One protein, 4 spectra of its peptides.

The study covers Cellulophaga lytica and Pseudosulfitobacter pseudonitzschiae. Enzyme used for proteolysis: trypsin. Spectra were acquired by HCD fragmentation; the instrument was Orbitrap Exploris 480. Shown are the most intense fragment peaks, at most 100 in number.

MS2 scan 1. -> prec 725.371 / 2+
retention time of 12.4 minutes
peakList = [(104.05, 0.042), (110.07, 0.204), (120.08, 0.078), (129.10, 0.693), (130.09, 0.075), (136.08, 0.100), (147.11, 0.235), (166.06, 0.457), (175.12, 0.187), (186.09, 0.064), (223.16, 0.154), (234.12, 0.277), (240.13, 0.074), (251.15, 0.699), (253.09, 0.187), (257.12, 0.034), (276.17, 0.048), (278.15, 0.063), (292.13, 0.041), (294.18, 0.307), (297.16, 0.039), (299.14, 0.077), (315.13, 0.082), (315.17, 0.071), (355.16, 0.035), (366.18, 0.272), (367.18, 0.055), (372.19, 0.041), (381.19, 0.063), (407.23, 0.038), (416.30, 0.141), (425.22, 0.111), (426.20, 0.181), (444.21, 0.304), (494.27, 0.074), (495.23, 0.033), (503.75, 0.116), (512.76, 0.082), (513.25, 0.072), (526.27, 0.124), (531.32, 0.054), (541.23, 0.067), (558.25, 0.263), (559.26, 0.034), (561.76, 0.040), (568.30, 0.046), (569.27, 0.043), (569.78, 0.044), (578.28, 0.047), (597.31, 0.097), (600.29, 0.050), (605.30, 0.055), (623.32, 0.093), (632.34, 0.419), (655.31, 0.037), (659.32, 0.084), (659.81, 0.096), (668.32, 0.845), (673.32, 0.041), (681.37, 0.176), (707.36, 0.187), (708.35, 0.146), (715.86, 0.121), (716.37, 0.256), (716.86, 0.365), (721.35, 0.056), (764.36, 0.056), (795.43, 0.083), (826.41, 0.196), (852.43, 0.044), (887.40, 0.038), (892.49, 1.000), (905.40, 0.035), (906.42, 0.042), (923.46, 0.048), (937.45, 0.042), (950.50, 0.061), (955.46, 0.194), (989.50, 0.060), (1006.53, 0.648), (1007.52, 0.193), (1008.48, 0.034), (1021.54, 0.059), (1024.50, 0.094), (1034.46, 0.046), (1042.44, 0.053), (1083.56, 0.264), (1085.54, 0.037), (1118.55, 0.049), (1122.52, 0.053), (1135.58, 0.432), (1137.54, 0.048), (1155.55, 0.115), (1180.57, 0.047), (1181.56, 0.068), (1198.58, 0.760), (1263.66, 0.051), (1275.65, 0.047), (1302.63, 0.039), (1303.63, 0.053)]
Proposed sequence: GEKENPYTDLKR, 0.98
Marked peaks:
- 892.49: y7
- 1006.53: y8
- 1135.58: y9
- 632.34: y10 2+
- 716.86: parent-NH3 2+
- 444.21: b4
- 558.25: b5
- 716.37: parent-H2O 2+
- 175.12: y1
- 426.20: b4-H2O
- 416.30: y3
- 136.08: imm. Y
- 795.43: y6
- 315.17: b3
- 541.23: b5-NH3
- 989.50: y8-NH3
- 531.32: y4
- 1263.66: y10
- 1118.55: y9-NH3
- 1034.46: b9
- 568.30: y9 2+
- 372.19: int KEN
- 297.16: b3-H2O
- 655.31: b6
Likely interfering peptide: IHDKETQATMFK, charge 2, m/z 724.86; its peaks: y1 147.11, b2 251.15, y2 294.18, b3 366.18, y3 425.22, b4 494.27, y4 526.27, y5 597.31, y7 826.41, b8 923.46, y8 955.46, b9 1024.50, y9 1083.56, b10 1155.55, y10 1198.58

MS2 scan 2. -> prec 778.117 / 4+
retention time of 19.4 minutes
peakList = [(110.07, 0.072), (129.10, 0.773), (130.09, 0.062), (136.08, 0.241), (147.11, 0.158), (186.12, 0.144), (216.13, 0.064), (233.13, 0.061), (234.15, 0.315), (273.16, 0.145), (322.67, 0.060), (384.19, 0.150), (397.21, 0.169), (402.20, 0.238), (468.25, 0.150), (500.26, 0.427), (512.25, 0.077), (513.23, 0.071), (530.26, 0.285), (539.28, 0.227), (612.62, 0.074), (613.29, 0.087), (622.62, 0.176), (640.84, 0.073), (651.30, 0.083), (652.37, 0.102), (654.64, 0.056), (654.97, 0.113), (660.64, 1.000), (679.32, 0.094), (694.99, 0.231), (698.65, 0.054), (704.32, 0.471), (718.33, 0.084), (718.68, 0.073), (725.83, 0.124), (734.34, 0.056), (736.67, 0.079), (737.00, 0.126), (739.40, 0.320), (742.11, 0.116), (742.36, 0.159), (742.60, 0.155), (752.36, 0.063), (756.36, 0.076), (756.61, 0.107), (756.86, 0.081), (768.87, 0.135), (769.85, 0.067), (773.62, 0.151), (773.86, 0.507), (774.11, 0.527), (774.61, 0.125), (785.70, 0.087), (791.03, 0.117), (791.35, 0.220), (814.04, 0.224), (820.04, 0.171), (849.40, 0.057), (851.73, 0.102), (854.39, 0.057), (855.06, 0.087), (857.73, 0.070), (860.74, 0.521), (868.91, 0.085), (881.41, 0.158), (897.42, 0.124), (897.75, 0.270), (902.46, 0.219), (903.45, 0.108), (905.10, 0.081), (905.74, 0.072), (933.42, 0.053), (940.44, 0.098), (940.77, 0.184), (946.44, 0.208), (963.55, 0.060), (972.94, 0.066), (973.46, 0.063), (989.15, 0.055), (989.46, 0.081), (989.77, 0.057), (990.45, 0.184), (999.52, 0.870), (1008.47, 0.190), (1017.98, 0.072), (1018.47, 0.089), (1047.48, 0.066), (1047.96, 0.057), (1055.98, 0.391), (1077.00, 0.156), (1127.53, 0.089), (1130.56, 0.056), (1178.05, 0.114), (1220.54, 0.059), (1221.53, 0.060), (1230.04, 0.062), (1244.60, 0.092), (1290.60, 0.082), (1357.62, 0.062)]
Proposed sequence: SGKEQPQTTHADRYHENMPYSIAAYSK, 0.99
Marked peaks:
- 660.64: b17 3+
- 999.52: y9
- 129.10: y1-H2O
- 774.11: parent-NH3 4+ 13C
- 860.74: y22 3+
- 773.86: parent-NH3 4+
- 704.32: b18 3+
- 500.26: y9 2+
- 1055.98: b18 2+
- 739.40: y7
- 234.15: y2
- 530.26: b5
- 136.08: imm. Y
- 402.20: b4
- 539.28: y5
- 902.46: y8
- 946.44: y24 3+
- 1008.47: y17 2+
- 990.45: b17 2+
- 622.62: b16 3+
- 820.04: b21 3+
- 397.21: y3
- 147.11: y1
- 881.41: b23 3+
- 1077.00: y18 2+
- 773.62: parent-H2O 4+
- 384.19: b4-H2O
- 468.25: y4
- 273.16: b3
- 186.12: int GK
- 737.00: b19 3+ 13C
- 791.03: b20 3+
- 1178.05: y20 2+
- 756.61: y26 4+ 13C
- 652.37: y6
- 940.44: b9-NH3
- 1244.60: y11
- 1127.53: y19 2+
- 785.70: y20 3+
- 868.91: b15 2+
- 718.33: y18 3+
- 1290.60: y22 2+
- 905.10: b24 3+
- 756.86: y26 4+ 13C2
- 736.67: b19 3+
- 512.25: b5-H2O
- 756.36: y26 4+
- 110.07: imm. H
- 513.23: b5-NH3
- 857.73: b22 3+
- 1047.48: b18-NH3 2+
- 972.94: y16 2+
- 216.13: y2-H2O
- 130.09: y1-NH3
- 1220.54: b21-H2O 2+
- 1130.56: y10
- 989.15: y25 3+
- 933.42: b16 2+

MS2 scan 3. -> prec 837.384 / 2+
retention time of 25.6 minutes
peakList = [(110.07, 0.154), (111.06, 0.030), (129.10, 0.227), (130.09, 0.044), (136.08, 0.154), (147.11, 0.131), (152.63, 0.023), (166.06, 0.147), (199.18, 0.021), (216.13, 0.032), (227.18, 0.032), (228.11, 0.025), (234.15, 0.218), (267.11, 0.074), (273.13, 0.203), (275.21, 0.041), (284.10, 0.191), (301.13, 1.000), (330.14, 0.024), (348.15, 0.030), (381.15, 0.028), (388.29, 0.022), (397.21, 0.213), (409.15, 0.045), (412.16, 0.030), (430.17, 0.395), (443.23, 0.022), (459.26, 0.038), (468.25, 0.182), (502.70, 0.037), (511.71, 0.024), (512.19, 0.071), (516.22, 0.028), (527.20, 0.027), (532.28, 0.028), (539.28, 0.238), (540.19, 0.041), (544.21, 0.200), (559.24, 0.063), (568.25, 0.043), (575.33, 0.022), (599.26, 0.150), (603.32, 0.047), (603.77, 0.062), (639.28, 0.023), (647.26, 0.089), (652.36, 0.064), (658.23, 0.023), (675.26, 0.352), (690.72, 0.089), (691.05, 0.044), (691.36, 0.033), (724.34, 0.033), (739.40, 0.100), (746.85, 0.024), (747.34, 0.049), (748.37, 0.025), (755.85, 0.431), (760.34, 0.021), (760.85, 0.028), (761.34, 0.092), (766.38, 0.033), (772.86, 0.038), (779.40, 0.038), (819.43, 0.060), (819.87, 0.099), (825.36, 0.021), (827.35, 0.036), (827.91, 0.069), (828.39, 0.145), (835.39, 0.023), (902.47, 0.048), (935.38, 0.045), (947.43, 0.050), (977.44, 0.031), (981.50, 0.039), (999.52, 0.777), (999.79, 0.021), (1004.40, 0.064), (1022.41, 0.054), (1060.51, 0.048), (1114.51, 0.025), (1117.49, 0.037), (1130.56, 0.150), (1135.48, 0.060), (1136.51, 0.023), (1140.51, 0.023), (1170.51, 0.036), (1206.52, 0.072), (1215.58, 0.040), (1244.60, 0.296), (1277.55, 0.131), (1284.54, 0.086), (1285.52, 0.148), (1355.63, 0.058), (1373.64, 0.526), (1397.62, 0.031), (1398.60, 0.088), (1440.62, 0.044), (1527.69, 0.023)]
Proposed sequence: YHENMPYSIAAYSK, 0.99
Marked peaks:
- 301.13: b2
- 999.52: y9
- 1373.64: y12
- 755.85: y13 2+
- 430.17: b3
- 675.26: b5
- 1244.60: y11
- 539.28: y5
- 129.10: y1-H2O
- 234.15: y2
- 397.21: y3
- 273.13: a2
- 544.21: b4
- 468.25: y4
- 110.07: imm. H
- 136.08: imm. Y
- 1130.56: y10
- 828.39: parent-H2O 2+
- 147.11: y1
- 1277.55: b11
- 739.40: y7
- 647.26: a5
- 267.11: int HE
- 1206.52: b10
- 512.19: int HENM
- 652.36: y6
- 1004.40: b8-H2O
- 559.24: b9-H2O 2+
- 603.77: b10 2+
- 1135.48: b9
- 1355.63: y12-H2O
- 1022.41: b8
- 747.34: y13-NH3 2+
- 902.47: y8
- 603.32: int PYSIAA
- 935.38: b7
- 1440.62: b12
- 130.09: y1-NH3
- 568.25: b9 2+
- 981.50: y9-H2O
- 502.70: b8-H2O 2+
- 1117.49: b9-H2O
- 216.13: y2-H2O
- 412.16: b3-H2O
- 348.15: int PYS
- 532.28: int PYSIA
- 516.22: a4
- 381.15: int HEN
- 330.14: int PYS-H2O
- 511.71: b8 2+
- 746.85: y13-H2O 2+
- 639.28: b11 2+
- 658.23: b5-NH3

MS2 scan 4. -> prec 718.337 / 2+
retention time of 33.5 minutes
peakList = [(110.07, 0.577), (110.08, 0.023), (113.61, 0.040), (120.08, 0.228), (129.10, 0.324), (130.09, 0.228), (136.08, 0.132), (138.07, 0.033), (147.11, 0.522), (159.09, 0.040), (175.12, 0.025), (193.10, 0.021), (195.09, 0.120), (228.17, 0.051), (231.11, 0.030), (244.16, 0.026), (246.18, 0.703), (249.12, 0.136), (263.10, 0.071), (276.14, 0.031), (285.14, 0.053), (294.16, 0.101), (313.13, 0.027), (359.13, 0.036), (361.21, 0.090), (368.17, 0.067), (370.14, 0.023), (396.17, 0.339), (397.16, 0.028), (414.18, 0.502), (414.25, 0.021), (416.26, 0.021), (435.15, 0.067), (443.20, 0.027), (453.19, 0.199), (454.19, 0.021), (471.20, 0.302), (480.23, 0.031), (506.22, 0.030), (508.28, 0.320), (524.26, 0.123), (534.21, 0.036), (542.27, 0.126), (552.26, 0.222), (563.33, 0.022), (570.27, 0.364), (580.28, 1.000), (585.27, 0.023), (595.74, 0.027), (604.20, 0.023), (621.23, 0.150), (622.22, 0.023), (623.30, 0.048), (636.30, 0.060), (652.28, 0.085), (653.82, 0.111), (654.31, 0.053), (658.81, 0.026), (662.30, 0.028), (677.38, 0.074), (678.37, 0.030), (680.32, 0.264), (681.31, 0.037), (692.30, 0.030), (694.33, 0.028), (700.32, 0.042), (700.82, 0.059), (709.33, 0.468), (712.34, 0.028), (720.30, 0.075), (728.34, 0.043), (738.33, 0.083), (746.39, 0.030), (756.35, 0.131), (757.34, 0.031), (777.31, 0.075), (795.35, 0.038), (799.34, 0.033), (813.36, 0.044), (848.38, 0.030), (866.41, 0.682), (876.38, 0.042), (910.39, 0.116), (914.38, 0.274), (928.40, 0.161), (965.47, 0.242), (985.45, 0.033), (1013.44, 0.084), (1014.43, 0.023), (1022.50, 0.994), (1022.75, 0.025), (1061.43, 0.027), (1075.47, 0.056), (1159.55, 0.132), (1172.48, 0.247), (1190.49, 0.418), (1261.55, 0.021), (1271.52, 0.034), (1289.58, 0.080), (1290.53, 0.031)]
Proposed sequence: EFHGVWGDFDVK, 0.99
Marked peaks:
- 580.28: y10 2+
- 1022.50: y9
- 246.18: y2
- 866.41: y7
- 110.07: imm. H
- 147.11: y1
- 414.18: b3
- 709.33: parent-H2O 2+
- 1190.49: b10
- 570.27: b5
- 396.17: b3-H2O
- 129.10: y1-H2O
- 508.28: y4
- 471.20: b4
- 680.32: y6
- 1172.48: b10-H2O
- 965.47: y8
- 130.09: y1-NH3
- 120.08: imm. F
- 552.26: b5-H2O
- 453.19: b4-H2O
- 928.40: b8
- 249.12: a2
- 1159.55: y10
- 756.35: b6
- 542.27: a5
- 195.09: int HG
- 910.39: b8-H2O
- 653.82: y11 2+
- 294.16: int HGV
- 361.21: y3
- 738.33: b6-H2O
- 263.10: int DF
- 435.15: int GDFD
- 1075.47: b9
- 285.14: int FH
- 228.17: y2-H2O
- 623.30: y5
- 159.09: imm. W
- 795.35: b7-H2O
- 359.13: int WGD

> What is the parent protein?
Peptidase M1 membrane alanine aminopeptidase (Celly_1304, F0RH91, Cellulophaga lytica).

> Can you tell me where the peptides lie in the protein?
EFHGVWGDFDVK (202-213), SGKEQPQTTHADRYHENMPYSIAAYSK (419-445), YHENMPYSIAAYSK (432-445), GEKENPYTDLKR (560-571).

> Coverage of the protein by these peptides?
8%, that is 51 of 619 residues.